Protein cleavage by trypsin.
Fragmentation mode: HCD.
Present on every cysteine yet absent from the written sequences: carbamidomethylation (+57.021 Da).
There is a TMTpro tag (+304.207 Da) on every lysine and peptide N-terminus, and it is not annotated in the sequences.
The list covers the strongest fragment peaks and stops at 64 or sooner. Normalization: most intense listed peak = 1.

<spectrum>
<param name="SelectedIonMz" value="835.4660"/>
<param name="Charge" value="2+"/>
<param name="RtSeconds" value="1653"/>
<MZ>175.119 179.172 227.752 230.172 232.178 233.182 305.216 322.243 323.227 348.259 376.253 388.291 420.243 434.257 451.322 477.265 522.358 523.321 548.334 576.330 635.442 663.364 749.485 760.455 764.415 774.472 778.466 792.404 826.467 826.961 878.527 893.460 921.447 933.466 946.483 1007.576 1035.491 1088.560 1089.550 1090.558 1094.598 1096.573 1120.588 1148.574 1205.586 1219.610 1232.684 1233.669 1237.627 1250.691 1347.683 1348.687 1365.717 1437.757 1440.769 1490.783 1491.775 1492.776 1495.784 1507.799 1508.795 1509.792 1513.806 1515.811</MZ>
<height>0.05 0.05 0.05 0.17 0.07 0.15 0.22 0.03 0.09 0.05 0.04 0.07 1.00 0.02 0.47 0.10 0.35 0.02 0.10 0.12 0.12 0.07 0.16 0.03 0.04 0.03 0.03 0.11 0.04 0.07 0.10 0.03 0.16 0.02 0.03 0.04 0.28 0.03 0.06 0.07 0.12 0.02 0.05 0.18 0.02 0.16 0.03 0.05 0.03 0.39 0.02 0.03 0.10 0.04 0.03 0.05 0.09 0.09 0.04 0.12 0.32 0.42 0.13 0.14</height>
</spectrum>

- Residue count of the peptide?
  It has 10 residues.

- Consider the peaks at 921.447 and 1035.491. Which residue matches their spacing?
  The step is 114.044; asparagine (N) has residue mass 114.043 and matches it.

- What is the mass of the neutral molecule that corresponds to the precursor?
  That works out to 1668.917 Da: (m/z − 1.00728) × 2.

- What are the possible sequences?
  N(+0.98)GVSEENLAK
Confidence in the match: very high, 99%

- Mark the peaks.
  451.322 = y1, 522.358 = y2, 635.442 = y3, 749.485 = y4, 878.527 = y5, 1007.576 = y6, 1094.598 = y7, 1250.691 = y9, 420.243 = b1, 477.265 = b2, 576.330 = b3, 663.364 = b4, 792.404 = b5, 921.447 = b6, 1035.491 = b7, 1148.574 = b8, 1219.610 = b9, 1232.684 = y9-H2O, 1233.669 = y9-NH3, 548.334 = a3, 764.415 = a5, 893.460 = a6, 1120.588 = a8, 826.467 = precursor-H2O(2+), 826.961 = precursor-NH3(2+), 305.216 = intact tag

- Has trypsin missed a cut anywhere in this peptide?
  No site was missed.

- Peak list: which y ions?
  y1, y2, y3, y4, y5, y6, y7 and y9.

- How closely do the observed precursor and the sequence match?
  The calculated m/z comes out at 835.4663, for an error of -0.3 ppm.

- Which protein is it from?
  Syntaxin-binding protein 2 (STXBP2, Q15833), residues 415 to 424.